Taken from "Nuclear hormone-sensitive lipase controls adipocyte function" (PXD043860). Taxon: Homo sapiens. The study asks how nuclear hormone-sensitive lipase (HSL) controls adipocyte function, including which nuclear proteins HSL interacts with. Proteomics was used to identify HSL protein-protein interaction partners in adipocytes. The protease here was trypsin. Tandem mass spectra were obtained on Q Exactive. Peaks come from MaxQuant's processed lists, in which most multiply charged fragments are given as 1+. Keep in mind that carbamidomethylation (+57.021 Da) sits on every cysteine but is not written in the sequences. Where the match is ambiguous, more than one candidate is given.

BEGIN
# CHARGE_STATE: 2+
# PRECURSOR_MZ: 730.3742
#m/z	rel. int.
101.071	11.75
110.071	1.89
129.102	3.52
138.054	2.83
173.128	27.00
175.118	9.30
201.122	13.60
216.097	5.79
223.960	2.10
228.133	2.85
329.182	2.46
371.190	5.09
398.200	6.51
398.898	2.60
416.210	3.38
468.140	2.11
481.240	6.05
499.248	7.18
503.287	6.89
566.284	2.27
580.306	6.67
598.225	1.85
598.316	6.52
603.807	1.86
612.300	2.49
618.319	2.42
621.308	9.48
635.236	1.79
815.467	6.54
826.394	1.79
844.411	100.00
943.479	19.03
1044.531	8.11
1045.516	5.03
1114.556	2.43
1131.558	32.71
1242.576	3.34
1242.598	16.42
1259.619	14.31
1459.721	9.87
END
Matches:
1) TVQSTVPEDAEKR (confidence 0.99)
Mods: none | Cleavages seen: 8 of 12 | Species: Homo sapiens | Order taken from the database: T1-V2, P7-E8, A10-K12
Identified fragments: 101.071 (immonium Q), 173.128 (a2), 175.118 (y1), 201.122 (b2), 216.097 (int. QS), 228.133 (int. VQ), 329.182 (b3), 398.200 (b4-H2O), 416.210 (b4), 499.248 (b5-H2O), 503.287 (y4), 566.284 (y10++), 598.316 (b6-H2O), 618.319 (y5), 621.308 (y11-H2O++), 826.394 (y7-H2O), 844.411 (y7), 943.479 (y8), 1044.531 (y9), 1131.558 (y10), 1242.598 (y11-NH3), 1259.619 (y11)